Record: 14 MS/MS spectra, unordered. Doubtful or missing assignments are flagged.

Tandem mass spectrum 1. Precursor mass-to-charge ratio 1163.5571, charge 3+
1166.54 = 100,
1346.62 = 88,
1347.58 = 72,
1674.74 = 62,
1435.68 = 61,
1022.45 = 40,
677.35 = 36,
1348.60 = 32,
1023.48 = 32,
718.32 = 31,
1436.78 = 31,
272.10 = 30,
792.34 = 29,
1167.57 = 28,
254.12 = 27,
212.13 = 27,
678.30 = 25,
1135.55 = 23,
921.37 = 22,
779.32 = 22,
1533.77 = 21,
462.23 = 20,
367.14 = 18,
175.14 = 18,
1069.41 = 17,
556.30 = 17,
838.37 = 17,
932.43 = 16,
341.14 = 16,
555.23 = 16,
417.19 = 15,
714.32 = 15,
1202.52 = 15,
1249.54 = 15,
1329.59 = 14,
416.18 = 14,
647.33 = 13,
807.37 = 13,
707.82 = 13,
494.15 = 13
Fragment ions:
175.14 → y1
416.18 → y3
677.35 → y5
792.34 → y6
921.37 → y7
1022.45 → y8
1135.55 → y9
1249.54 → y10
1346.62 → y11
462.23 → b5
838.37 → b8
1329.59 → y11-NH3
1166.54 → y21-H2O^2
1023.48 → y8 M+1
1347.58 → y11 M+1
Rank 1: SGGLFYNVDGESTQFAILDGAPNITEDNFQIR, fairly high, 90%
Mods: none
Molecular formula: C154H230N40O53
Precursor error: -1.1 ppm
Explained intensity: 47%
Protein match: glycerophosphodiester phosphodiesterase (Tery_2777, Q110W5)
Neutral mass: 3487.649 Da
Residues whose order the peaks leave open: S1-F5, Y6-V8, D9-A21, N28-F29, Q30-I31

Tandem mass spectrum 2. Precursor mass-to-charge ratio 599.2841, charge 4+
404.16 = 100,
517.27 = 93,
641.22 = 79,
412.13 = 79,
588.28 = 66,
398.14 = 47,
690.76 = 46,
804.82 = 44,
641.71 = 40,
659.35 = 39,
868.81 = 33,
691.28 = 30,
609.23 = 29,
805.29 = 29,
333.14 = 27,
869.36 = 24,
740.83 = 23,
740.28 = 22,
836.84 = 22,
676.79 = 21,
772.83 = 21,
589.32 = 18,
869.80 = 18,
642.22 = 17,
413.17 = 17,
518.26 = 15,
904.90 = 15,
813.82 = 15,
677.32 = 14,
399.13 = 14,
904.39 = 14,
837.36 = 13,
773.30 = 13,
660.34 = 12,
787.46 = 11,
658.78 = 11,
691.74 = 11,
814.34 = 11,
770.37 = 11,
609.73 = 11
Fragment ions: -
Rank 1: no confident match
Neutral mass: 2393.107 Da

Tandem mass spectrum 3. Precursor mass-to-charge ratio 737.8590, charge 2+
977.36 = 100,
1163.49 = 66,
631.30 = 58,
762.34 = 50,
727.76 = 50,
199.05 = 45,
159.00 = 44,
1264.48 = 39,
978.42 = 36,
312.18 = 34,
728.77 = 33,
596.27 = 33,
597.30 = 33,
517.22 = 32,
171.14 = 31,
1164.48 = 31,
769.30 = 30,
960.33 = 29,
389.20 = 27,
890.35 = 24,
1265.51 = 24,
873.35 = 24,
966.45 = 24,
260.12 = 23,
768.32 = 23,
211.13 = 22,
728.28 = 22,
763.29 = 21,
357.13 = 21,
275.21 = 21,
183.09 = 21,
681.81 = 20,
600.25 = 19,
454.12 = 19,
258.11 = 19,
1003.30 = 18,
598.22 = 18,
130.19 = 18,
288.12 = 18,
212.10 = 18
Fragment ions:
260.12 → y2
357.13 → y3
454.12 → y4
769.30 → y7
258.11 → b2
130.19 → y1-NH3
1003.30 → b9-H2O
Rank 1: EQGDEM(ox)TITPPIK, low, 60%
Neutral mass: 1473.703 Da

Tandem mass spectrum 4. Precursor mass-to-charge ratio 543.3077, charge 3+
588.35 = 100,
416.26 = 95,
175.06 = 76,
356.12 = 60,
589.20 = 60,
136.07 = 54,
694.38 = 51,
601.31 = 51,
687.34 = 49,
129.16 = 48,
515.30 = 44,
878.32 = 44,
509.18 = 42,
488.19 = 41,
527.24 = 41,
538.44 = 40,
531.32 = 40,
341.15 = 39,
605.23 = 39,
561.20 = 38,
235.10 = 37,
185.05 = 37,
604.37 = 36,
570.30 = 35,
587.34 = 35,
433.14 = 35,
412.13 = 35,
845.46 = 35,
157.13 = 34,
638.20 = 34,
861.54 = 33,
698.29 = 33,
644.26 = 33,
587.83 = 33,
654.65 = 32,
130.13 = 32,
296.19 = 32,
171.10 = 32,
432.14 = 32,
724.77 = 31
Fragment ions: -
Rank 1: not identified
Neutral mass: 1626.901 Da

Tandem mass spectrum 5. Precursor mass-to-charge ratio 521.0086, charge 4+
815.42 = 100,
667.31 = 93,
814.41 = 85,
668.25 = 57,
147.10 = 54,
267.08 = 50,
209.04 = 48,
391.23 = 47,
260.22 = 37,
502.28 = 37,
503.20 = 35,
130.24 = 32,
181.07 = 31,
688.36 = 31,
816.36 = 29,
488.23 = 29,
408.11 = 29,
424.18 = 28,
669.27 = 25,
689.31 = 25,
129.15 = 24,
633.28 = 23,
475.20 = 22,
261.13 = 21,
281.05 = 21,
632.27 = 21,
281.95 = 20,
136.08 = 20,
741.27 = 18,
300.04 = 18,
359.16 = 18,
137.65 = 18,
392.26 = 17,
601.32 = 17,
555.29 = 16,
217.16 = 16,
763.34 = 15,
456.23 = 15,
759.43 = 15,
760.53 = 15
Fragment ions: -
Rank 1: none found
Neutral mass: 2080.005 Da

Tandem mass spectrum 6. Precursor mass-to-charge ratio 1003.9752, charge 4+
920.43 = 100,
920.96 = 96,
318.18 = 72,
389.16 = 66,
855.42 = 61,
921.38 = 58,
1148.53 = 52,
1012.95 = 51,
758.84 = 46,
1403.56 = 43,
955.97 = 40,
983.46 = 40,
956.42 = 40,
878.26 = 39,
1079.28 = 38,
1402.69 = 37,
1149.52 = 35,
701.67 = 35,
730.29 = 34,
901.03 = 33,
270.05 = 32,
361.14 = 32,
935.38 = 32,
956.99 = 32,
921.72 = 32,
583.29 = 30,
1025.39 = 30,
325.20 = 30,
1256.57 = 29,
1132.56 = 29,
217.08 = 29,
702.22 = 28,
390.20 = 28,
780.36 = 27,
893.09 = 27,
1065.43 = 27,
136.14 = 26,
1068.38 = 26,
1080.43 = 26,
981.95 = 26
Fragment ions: -
Rank 1: unassigned
Neutral mass: 4011.872 Da

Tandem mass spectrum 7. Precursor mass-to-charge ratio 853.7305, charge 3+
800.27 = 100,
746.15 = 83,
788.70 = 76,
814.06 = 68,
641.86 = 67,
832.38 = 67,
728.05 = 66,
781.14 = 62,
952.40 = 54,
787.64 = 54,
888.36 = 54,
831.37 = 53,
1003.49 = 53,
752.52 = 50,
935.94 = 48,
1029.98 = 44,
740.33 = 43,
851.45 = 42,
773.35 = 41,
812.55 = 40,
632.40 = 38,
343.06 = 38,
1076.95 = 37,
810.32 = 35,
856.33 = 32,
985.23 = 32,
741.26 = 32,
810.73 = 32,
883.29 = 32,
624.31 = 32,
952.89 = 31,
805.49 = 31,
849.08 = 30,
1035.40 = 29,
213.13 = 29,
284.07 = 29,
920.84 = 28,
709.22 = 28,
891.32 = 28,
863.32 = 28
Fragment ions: -
Rank 1: not identified
Neutral mass: 2558.170 Da

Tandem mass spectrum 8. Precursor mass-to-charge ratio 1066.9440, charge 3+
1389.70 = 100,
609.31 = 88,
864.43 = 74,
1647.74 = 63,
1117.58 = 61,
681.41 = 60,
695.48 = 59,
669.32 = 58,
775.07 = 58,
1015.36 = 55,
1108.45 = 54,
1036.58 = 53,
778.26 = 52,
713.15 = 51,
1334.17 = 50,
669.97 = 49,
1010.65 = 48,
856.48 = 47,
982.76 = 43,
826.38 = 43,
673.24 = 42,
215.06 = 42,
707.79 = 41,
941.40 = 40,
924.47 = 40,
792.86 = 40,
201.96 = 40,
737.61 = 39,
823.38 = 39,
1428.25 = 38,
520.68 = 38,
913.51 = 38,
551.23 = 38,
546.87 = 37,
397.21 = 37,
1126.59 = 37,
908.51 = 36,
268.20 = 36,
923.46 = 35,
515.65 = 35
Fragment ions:
908.51 → y8
1036.58 → y9
864.43 → y23^3
397.21 → b4
609.31 → b6
737.61 → b7
669.32 → b12^2
Rank 1: LGEPVLKPFLQDVVQFPALAQTLFVTSLK, medium, 75%
Neutral mass: 3197.810 Da

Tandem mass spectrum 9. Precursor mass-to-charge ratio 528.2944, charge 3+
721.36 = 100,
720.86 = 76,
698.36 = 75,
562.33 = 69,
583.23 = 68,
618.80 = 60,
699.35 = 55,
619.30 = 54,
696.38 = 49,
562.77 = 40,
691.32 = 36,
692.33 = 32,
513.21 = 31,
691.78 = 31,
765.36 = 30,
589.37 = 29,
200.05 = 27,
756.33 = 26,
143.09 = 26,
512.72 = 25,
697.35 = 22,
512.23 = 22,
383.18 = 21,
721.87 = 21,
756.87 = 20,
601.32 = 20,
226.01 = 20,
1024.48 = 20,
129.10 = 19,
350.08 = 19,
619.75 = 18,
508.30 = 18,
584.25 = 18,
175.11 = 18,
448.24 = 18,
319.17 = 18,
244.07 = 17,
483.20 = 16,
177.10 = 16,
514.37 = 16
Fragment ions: -
Rank 1: none found
Neutral mass: 1581.861 Da

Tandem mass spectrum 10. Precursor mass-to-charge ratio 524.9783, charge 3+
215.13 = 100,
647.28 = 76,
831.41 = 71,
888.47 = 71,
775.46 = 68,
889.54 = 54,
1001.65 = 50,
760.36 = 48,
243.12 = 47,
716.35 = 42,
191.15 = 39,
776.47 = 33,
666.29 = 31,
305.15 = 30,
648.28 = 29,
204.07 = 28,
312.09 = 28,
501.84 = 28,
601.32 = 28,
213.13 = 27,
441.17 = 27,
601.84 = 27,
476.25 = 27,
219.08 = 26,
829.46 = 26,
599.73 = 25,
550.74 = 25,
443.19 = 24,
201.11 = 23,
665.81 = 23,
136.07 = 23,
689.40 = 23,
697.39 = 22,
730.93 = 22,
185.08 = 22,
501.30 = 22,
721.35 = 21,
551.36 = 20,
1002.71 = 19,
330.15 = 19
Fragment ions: -
Rank 1: no reliable match
Neutral mass: 1571.913 Da

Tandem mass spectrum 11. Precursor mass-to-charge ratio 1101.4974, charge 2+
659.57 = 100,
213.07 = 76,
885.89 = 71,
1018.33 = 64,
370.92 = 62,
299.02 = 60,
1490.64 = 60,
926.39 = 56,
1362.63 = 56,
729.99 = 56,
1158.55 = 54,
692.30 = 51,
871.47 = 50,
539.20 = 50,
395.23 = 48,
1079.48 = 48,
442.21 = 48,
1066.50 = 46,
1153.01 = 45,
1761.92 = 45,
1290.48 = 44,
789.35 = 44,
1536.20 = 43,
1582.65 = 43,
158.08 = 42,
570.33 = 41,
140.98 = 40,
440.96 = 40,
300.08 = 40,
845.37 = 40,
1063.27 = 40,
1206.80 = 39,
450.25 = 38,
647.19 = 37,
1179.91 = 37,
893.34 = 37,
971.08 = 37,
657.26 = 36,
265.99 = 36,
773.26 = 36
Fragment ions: -
Rank 1: no reliable match
Neutral mass: 2200.980 Da

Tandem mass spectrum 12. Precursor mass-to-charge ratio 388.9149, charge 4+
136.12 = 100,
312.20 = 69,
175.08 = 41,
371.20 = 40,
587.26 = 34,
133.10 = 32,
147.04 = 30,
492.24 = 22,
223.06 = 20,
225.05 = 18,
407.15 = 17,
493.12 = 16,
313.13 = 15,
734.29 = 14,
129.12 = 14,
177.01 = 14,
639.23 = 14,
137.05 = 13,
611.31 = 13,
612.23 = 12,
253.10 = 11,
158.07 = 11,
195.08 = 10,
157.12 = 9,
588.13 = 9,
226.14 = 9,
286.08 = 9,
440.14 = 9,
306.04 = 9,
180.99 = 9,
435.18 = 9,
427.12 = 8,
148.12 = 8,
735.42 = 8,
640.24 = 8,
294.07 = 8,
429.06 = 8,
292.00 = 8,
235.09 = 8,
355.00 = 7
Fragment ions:
175.08 → y1
312.20 → y2
427.12 → y3
587.26 → y4
734.29 → y5
292.00 → b2
158.07 → y1-NH3
294.07 → y2-H2O or y4^2
136.12 → immonium Y
588.13 → y4 M+1
735.42 → y5 M+1
Rank 1: YQADHGFFC(cam)DHR, fairly high, 95%
Mods: carbamidomethylation on C9
Molecular formula: C68H89N21O20S
Precursor error: -0.5 ppm
Explained intensity: 43%
Protein match: Carboxymethylenebutenolidase (Tery_2503, Q111W4)
Neutral mass: 1551.630 Da
Residues whose order the peaks leave open: Y1-Q2, A3-F7

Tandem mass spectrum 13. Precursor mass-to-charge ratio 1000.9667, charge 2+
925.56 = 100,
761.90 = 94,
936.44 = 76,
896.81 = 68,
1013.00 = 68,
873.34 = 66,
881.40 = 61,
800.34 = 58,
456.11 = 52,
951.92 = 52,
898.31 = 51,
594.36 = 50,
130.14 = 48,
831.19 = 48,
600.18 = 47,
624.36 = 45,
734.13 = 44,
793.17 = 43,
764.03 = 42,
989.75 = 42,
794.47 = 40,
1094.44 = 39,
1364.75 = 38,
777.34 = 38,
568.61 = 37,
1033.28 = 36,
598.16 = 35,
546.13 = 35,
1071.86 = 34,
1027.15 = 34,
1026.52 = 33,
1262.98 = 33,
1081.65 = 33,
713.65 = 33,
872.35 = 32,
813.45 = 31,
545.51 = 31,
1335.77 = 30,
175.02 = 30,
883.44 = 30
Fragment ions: -
Rank 1: no peptide assigned
Neutral mass: 1999.919 Da

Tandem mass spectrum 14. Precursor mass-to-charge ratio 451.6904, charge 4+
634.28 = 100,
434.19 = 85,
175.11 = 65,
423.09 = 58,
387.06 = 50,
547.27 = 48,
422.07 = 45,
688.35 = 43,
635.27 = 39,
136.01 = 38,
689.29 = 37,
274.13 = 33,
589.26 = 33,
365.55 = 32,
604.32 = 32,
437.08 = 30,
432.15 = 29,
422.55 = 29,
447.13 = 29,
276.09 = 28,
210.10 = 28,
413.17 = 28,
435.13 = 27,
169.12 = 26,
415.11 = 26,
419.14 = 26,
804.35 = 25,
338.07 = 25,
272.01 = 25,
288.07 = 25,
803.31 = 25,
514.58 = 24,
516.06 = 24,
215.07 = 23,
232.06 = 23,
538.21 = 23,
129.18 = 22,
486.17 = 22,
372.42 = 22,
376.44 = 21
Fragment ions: -
Rank 1: unidentified
Neutral mass: 1802.732 Da

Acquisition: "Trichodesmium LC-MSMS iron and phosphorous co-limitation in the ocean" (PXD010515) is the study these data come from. The sample is from Trichodesmium erythraeum IMS101. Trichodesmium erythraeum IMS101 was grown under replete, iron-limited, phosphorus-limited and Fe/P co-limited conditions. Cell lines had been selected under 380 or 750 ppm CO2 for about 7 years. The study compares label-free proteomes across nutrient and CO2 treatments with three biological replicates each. Proteins extracted, embedded in polyacrylamide tube gel, reduced, alkylated, trypsin digested, peptides extracted; label-free LC-MS/MS on Orbitrap Fusion. Conditions of this sample: strain: IMS101. Cleaved with trypsin. Data acquired on Orbitrap Fusion. The fragment scans are low resolution (about ±0.5 m/z).